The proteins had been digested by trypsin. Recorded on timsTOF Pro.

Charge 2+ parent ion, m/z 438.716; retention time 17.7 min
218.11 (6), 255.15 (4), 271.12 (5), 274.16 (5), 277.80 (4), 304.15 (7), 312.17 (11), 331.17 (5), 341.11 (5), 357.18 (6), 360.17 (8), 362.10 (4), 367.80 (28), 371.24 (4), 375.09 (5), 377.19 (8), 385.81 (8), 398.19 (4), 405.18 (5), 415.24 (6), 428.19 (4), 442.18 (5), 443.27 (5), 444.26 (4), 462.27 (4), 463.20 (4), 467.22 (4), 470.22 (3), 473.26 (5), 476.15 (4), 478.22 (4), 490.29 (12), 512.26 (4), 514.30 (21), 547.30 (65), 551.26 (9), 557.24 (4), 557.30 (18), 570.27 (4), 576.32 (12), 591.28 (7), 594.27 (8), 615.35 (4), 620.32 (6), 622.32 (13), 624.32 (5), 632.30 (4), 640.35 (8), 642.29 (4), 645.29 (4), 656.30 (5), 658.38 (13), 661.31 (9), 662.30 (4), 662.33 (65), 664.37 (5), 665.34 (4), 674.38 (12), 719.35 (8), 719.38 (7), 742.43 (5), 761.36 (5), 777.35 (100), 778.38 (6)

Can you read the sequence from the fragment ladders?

From precursor m/z 438.716 and charge 2+, the neutral mass comes to 875.417 Da.

The y series is read from the C-terminus and starts from water plus a proton (19.018):
y 377.19: +358.17 = a gap, not read here
y 490.29: +113.10 = L/I
y 547.30: +57.01 = G
y 662.33: +115.03 = D
y 777.35: +115.02 = D
MH+ minus the last y ion: 99.07 = V

Sequence with mass gaps: VDDGL<gap 358.17>. Read L as L or I.

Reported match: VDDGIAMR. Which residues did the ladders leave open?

358.17: AMR, 358.179 by calculation
Peptide mass: 875.417 Da (calculated).

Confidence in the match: 99%
Matched peaks: 274.16 y5^2 | 357.18 internal DGIA | 360.17 y3-NH3 | 377.19 y3 | 473.26 y4-NH3 | 490.29 y4 | 547.30 y5 | 645.29 y6-NH3 | 662.33 y6 | 777.35 y7